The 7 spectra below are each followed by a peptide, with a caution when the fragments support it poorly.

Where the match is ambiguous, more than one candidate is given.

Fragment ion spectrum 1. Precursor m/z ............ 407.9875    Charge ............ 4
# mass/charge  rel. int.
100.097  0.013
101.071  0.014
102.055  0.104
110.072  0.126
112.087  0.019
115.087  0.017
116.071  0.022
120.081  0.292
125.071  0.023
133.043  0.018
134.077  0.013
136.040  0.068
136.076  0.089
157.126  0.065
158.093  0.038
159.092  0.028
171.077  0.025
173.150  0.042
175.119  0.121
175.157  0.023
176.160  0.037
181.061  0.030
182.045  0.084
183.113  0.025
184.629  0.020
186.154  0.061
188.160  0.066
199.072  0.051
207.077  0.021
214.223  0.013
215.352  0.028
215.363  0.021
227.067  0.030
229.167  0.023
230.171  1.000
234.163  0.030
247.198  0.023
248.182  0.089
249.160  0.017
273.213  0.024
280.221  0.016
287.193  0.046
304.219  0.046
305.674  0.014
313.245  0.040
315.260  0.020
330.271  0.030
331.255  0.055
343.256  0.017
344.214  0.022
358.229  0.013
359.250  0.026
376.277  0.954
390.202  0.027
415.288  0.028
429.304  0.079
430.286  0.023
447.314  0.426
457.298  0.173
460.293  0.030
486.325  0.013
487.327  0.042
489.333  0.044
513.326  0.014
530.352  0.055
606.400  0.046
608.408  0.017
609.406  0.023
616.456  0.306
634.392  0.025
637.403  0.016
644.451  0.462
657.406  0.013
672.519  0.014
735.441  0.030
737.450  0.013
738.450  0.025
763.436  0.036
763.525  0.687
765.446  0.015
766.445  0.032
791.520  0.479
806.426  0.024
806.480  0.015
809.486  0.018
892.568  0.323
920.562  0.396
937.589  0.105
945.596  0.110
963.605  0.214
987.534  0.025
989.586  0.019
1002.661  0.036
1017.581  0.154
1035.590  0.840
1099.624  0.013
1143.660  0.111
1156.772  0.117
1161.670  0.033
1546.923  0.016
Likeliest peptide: (+229.16)-GK(+229.16)FEDM(+15.99)AK(+229.16)
Confidence: 0.99
Calculated mass: 1627.9212 Da | Mass error: -0.2 ppm | Intensity explained: 67% | Observed mass: 1627.921 Da | Stretches of unproven order: none
Labelled peaks: 230.171 -> tag ion, 376.277 -> y1, 1035.590 -> b5, 763.525 -> a3, 791.520 -> b3, 644.451 -> b2, 447.314 -> y2, 920.562 -> b4, 892.568 -> a4, 616.456 -> a2, 120.081 -> imm(F), 1017.581 -> b5-H2O, 102.055 -> imm(E), 429.304 -> y2-H2O, 530.352 -> y3-CH4SO, 287.193 -> b1, 359.250 -> y1-NH3, 430.286 -> y2-NH3

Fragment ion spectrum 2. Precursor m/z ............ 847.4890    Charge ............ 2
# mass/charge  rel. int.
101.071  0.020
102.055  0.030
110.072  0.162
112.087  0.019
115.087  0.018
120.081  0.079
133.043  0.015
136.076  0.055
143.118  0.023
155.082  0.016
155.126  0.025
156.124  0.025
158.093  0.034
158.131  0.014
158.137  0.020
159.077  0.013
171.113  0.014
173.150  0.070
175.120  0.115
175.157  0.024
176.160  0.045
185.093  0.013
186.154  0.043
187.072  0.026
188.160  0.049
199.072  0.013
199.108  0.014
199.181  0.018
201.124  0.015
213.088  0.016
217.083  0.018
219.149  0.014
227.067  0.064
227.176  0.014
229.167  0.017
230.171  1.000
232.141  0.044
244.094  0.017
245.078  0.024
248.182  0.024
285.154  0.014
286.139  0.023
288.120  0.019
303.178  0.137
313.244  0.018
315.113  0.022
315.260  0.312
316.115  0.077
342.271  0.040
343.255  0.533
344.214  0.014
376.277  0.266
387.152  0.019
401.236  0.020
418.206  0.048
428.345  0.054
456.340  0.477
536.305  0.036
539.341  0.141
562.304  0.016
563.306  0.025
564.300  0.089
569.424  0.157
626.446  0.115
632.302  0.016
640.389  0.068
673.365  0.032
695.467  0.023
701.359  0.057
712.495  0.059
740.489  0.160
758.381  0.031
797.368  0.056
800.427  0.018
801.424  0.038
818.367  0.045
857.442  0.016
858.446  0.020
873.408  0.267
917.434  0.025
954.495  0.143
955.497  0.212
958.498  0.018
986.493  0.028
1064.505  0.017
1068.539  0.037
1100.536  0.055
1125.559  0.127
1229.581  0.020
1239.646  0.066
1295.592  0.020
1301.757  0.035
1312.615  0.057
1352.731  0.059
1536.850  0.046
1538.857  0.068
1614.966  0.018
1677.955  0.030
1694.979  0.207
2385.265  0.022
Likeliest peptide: (+229.16)-ILIGNPGC(+57.02)TYK(+229.16)
Confidence: 0.99
Calculated mass: 1692.9639 Da | Mass error: -0.2 ppm | Intensity explained: 53% | Protein: Alpha-ketoglutarate-dependent dioxygenase FTO (FTO, Q9C0B1) | Residues: 97-107 | Protein's organism: Homo sapiens | Observed mass: 1692.963 Da | Stretches of unproven order: none
Labelled peaks: 230.171 -> tag ion, 343.255 -> b1, 456.340 -> b2, 315.260 -> a1, 376.277 -> y1, 740.489 -> b5, 569.424 -> b3, 954.495 -> y6, 539.341 -> y2, 1125.559 -> y8, 626.446 -> b4, 640.389 -> y3, 712.495 -> a5, 136.076 -> imm(Y), 428.345 -> a2, 1068.539 -> y7, 315.113 -> PGC(+57.02) internal, 800.427 -> y4, 857.442 -> y5, 133.043 -> imm(C(cam))

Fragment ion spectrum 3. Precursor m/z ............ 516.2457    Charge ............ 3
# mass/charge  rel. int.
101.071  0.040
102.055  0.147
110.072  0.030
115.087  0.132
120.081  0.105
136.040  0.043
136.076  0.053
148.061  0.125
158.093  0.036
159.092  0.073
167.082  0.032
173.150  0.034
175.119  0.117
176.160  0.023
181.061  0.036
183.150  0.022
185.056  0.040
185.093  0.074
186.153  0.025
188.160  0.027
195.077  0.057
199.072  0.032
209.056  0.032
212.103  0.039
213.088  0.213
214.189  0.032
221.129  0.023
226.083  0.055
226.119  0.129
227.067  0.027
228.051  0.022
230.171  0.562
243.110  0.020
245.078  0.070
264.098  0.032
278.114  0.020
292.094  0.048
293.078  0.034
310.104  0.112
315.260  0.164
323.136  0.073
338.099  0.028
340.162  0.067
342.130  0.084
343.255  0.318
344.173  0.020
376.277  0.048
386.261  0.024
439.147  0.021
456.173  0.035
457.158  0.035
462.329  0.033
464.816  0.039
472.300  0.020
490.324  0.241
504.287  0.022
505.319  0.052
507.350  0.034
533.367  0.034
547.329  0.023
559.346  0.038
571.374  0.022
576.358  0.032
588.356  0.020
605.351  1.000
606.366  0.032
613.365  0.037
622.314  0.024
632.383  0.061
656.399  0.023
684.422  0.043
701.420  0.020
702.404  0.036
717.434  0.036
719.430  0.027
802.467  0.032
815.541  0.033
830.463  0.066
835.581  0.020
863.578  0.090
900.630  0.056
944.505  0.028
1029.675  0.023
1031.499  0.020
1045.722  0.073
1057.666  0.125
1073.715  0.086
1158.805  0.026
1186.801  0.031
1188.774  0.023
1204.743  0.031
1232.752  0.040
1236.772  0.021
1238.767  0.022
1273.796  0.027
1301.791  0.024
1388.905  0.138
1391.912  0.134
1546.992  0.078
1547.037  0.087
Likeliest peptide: (+229.16)-IFDPQNPDENE
Confidence: 0.99
Calculated mass: 1545.7150 Da | Mass error: +0.2 ppm | Intensity explained: 45% | Protein: Crk-like protein (CRKL, P46109) | Residues: 293-303 | Protein's organism: Homo sapiens | Observed mass: 1545.715 Da | Stretches of unproven order: P7-N10
Labelled peaks: 605.351 -> b3, 230.171 -> tag ion, 343.255 -> b1, 490.324 -> b2, 315.260 -> a1, 102.055 -> imm(E), 148.061 -> y1, 120.081 -> imm(F), 342.130 -> PDE internal, 245.078 -> y2-NH3, 340.162 -> PQN internal, 830.463 -> b5, 101.071 -> imm(Q), 702.404 -> b4, 456.173 -> NPDE internal, 462.329 -> a2, 802.467 -> a5, 944.505 -> b6

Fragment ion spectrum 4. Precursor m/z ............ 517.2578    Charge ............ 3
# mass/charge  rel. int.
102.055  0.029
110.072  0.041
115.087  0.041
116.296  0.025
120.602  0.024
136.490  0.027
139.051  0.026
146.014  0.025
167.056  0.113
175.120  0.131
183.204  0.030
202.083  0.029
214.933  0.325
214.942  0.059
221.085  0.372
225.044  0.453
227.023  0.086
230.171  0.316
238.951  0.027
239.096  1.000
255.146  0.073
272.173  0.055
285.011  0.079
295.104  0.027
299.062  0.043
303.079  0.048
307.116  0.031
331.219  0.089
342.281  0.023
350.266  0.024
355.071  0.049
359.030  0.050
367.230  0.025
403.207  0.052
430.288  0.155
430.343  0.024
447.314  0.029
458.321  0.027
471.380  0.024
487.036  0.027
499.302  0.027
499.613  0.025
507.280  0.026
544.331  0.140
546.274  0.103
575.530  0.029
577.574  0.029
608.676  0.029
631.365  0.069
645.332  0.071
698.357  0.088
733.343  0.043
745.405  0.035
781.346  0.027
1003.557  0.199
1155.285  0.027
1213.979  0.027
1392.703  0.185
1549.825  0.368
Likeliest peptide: (+229.16)-TVNSNC(+57.02)EINNR
Confidence: 0.90
Calculated mass: 1548.7517 Da | Mass error: -0.1 ppm | Intensity explained: 19% | Protein: Pericentriolar material 1 protein (PCM1, Q15154) | Residues: 577-587 | Protein's organism: Homo sapiens | Observed mass: 1548.752 Da | Stretches of unproven order: E7-I8
Labelled peaks: 230.171 -> tag ion, 430.288 -> b2, 544.331 -> b3, 175.120 -> y1, 331.219 -> b1, 645.332 -> y5, 631.365 -> b4, 403.207 -> y3, 745.405 -> b5, 102.055 -> imm(E)

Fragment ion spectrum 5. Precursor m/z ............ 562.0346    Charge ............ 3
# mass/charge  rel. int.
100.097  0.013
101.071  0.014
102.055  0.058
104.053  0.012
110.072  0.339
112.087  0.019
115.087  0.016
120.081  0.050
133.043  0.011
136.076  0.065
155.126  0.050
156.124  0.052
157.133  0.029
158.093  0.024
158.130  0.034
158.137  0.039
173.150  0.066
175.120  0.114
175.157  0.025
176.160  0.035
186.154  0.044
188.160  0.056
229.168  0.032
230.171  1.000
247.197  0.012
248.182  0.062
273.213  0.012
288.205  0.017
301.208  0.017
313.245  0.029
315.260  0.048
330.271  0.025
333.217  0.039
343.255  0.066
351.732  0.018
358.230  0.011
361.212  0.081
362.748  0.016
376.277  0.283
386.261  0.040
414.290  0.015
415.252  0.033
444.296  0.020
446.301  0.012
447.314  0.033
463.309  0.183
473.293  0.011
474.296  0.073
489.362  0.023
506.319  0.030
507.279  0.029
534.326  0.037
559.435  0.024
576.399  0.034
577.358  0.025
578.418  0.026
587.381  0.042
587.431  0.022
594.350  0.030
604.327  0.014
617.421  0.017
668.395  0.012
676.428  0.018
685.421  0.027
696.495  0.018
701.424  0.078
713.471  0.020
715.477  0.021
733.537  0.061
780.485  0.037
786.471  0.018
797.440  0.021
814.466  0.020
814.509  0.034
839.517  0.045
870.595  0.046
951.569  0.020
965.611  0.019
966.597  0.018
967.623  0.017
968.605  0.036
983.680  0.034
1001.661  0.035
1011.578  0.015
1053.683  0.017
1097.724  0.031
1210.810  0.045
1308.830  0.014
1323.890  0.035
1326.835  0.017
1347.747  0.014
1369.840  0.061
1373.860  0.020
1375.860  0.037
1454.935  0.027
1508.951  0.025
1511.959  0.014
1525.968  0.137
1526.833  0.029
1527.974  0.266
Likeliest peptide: (+229.16)-MLLNLHK(+229.16)K(+229.16)
Confidence: 0.99
Calculated mass: 1683.0838 Da | Mass error: -1.1 ppm | Intensity explained: 44% | Protein: 26S proteasome non-ATPase regulatory subunit 14 (PSMD14, O00487) | Residues: 216-223 | Protein's organism: Homo sapiens | Observed mass: 1683.082 Da | Stretches of unproven order: none
Labelled peaks: 230.171 -> tag ion, 110.072 -> imm(H), 376.277 -> y1, 361.212 -> b1, 701.424 -> b4, 474.296 -> b2, 733.537 -> y2, 870.595 -> y3, 1210.810 -> y6, 587.381 -> b3, 333.217 -> a1, 1323.890 -> y7, 983.680 -> y4, 814.509 -> b5, 1097.724 -> y5, 951.569 -> b6, 1308.830 -> b7, 446.301 -> a2, 104.053 -> imm(M)

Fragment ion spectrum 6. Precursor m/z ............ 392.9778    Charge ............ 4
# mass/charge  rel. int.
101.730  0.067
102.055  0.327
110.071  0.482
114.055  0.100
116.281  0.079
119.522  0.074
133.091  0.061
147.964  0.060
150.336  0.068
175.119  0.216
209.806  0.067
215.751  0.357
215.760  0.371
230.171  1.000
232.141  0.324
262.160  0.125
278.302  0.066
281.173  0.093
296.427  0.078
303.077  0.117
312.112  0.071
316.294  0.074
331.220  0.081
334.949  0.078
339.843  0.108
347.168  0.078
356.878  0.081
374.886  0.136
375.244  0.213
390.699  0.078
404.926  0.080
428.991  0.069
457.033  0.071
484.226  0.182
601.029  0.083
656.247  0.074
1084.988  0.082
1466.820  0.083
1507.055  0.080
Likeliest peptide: (+42.01)-AEK(+229.16)QK(+229.16)HDGR
Confidence: 0.99
Calculated mass: 1567.8836 Da | Mass error: -1.0 ppm | Intensity explained: 46% | Observed mass: 1567.882 Da | Stretches of unproven order: E2-K5
Labelled peaks: 230.171 -> tag ion, 110.071 -> imm(H), 102.055 -> imm(E), 232.141 -> y2, 175.119 -> y1, 484.226 -> y4, 114.055 -> b1, 347.168 -> y3

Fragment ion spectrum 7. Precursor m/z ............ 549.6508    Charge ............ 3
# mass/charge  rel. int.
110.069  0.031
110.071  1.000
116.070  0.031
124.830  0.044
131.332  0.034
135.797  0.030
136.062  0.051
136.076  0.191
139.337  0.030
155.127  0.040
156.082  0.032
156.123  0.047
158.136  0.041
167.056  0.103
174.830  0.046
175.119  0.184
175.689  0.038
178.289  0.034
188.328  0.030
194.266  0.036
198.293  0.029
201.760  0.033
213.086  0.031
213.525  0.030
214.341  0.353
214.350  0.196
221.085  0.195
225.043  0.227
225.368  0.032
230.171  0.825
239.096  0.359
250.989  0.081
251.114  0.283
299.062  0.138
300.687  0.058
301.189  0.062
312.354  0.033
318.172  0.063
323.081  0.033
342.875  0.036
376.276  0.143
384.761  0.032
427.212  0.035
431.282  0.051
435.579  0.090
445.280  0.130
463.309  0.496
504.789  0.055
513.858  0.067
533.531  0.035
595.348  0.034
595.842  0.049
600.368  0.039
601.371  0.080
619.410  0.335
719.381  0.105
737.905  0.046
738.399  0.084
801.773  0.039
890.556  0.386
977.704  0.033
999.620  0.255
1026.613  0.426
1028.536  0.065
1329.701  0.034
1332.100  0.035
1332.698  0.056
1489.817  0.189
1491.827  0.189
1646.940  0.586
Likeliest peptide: (+42.01)-AHYK(+229.16)AADSK(+229.16)R
Confidence: 0.75
Observed mass: 1645.931 Da
Labelled peaks: 110.071 -> imm(H), 230.171 -> tag ion, 1646.940 -> p, 619.410 -> y3, 251.114 -> b2, 136.076 -> imm(Y), 175.119 -> y1, 1028.536 -> b7

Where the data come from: The analysed material came from Homo sapiens. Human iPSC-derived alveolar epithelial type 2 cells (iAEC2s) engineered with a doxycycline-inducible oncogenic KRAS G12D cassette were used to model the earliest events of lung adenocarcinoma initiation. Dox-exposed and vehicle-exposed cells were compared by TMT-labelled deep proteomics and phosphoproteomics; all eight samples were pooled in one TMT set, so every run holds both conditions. Proteins were subjected to digestion with trypsin. Run on Q Exactive HF-X. Multiply charged fragments may be listed at their singly charged m/z, since the data were charge-deconvoluted.